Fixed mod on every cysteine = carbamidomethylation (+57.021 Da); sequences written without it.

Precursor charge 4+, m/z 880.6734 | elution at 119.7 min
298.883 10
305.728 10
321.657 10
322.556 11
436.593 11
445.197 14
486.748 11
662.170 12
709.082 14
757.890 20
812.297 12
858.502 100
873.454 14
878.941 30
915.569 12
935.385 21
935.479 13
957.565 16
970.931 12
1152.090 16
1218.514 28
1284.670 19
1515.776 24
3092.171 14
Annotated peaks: 858.502 y8 | 957.565 y9 | 757.890 y13++ | 878.941 y16++ | 935.479 y17++ | 935.385 b10 | 1218.514 b12
Best hit: GSPPDHSAGEPWPSFTIGGQPYCHVPASLITTR
Confidence: 60%
Could also be: nothing close
Precursor neutral mass: 3518.664 Da

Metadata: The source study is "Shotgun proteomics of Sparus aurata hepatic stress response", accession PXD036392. Origin (species): Sparus aurata. Digestion: trypsin. Acquisition was done on Q Exactive.